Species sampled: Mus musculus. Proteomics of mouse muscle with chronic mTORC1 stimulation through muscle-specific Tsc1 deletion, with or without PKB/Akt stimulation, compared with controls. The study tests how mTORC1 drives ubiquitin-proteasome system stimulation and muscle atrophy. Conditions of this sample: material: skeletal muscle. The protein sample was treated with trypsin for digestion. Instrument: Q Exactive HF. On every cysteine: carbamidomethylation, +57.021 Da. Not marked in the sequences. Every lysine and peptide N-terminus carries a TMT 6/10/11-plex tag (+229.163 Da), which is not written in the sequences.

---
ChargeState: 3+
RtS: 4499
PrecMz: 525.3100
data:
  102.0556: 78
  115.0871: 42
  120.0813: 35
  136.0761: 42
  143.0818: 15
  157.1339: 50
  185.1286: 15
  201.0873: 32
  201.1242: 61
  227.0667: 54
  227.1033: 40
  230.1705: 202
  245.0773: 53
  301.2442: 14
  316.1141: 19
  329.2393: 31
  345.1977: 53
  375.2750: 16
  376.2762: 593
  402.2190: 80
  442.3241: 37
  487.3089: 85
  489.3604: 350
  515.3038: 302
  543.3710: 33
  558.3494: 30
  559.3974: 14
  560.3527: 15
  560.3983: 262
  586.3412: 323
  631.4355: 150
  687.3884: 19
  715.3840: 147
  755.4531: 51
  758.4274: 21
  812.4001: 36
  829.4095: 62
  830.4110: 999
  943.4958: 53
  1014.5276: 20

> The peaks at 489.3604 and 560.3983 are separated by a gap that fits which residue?
The separation is 71.0379, consistent with alanine (A) at residue mass 71.0371.

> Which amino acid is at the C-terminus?
Lysine (K).

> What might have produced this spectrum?
DGLAEDLAALK [fairly confident, 90%]

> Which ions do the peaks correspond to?
102.0556  imm E
115.0871  internal AA-CO
143.0818  internal AA
157.1339  internal LA-CO
185.1286  internal LA
201.0873  internal AE
227.0667  internal ED-H2O
230.1705  tag ion
245.0773  internal ED
316.1141  internal AED
345.1977  b1
376.2762  y1
402.2190  b2
487.3089  a3
489.3604  y2
515.3038  b3
543.3710  y3-NH3
558.3494  a4
560.3983  y3
586.3412  b4
631.4355  y4
687.3884  a5
715.3840  b5
812.4001  b6-H2O
830.4110  b6
943.4958  b7
1014.5276  b8

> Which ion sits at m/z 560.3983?
The m/z 560.3983 peak is y3, meaning the last 3 residues (ALK), charge 1+.

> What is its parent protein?
Peripherin (Prph, P15331), residues 174 to 184.

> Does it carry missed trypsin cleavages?
Missed sites: 0.